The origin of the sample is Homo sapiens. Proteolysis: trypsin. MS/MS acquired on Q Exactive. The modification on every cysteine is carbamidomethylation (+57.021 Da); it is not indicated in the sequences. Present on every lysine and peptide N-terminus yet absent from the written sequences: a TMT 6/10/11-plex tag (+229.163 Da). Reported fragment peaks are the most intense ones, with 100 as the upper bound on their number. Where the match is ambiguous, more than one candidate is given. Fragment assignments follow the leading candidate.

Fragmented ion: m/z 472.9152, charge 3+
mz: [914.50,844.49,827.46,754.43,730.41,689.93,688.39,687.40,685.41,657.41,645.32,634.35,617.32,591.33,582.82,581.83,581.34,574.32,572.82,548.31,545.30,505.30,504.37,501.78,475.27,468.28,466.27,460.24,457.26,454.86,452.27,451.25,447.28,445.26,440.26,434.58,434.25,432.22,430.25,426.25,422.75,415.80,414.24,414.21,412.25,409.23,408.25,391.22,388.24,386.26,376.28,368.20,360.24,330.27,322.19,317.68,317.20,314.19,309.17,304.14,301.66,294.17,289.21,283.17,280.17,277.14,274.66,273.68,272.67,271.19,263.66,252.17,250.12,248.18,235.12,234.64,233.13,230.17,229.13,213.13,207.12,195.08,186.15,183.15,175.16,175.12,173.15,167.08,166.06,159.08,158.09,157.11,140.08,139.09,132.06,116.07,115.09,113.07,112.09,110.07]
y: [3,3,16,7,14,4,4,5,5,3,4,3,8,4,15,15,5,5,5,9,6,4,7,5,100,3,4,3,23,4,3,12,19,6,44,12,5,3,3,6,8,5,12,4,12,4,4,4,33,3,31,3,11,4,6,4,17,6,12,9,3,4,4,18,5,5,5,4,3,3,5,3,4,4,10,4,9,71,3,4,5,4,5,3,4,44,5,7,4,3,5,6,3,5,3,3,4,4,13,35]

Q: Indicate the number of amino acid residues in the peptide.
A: Residue count: 10.

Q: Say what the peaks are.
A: 175.12 = y1 +R, 468.28 = y3 +HR, 234.64 = y3++, 283.17 = y4++ +P, 317.20 = b1 +S, 388.24 = b2 +A, 475.27 = b3 +S, 685.41 = b5 +PL, 157.11 = y1-H2O, 158.09 = y1-NH3, 314.19 = y2-NH3, 451.25 = y3-NH3, 548.31 = y4-NH3, 274.66 = y4-NH3++, 634.35 = y5-H3PO4, 317.68 = y5-H3PO4++, 414.21 = y6-H2O++, 844.49 = y7-H3PO4, 422.75 = y7-H3PO4++, 466.27 = y8-H3PO4++, 501.78 = y9-H3PO4++, 457.26 = b3-H2O, 754.43 = b6-H3PO4, 572.82 = b9-H3PO4++, 289.21 = a1, 360.24 = a2, 447.28 = a3, 657.41 = a5, 440.26 = precursor-H3PO4+++, 159.08 = AS internal, 207.12 = PH-CO internal, 235.12 = PH internal, 294.17 = HR internal, 391.22 = PHR internal, 110.07 = immonium H, 112.09 = immonium R-NH3, 230.17 = intact tag

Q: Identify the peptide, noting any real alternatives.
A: SASPLS(+79.97)PHRR
Estimated confidence: very high, 99%

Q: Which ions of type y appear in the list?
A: y1, y3 and y4.

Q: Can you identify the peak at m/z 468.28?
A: m/z 468.28 is labelled y3, which refers to the last 3 residues (HRR), charge 1+.

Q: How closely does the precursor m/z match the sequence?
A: The error is 0.0 ppm, given a calculated m/z of 472.9152.